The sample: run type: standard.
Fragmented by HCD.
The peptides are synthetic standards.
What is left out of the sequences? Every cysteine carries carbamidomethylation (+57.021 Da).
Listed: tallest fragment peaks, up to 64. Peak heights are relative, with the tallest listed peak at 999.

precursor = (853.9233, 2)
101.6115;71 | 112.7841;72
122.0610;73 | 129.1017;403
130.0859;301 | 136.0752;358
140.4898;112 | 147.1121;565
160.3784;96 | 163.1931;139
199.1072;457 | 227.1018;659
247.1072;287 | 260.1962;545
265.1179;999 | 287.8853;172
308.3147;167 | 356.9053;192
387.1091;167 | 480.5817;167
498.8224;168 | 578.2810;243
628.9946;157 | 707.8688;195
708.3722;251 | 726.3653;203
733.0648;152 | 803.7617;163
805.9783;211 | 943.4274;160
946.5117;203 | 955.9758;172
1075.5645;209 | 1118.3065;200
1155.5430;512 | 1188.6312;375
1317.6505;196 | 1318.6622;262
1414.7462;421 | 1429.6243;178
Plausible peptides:
  EYPELETRWQDLK 99%
Mods: none
Monoisotopic mass: 1705.8312 Da
Precursor neutral mass: 1705.832 Da
Order taken from the database: E1-Y2, P3-E4, T7-D11
Fragment matches:
* 147.1121 = y1+
* 260.1962 = y2+
* 946.5117 = y7+
* 1075.5645 = y8+
* 1188.6312 = y9+
* 1414.7462 = y11+
* 707.8688 = y11++
* 129.1017 = y1-H2O+
* 130.0859 = y1-NH3+
* 1429.6243 = b11-H2O+
* 265.1179 = a2+
* 199.1072 = int PE-CO
* 227.1018 = int PE
* 136.0752 = Y immonium
* 708.3722 = y11++ 13C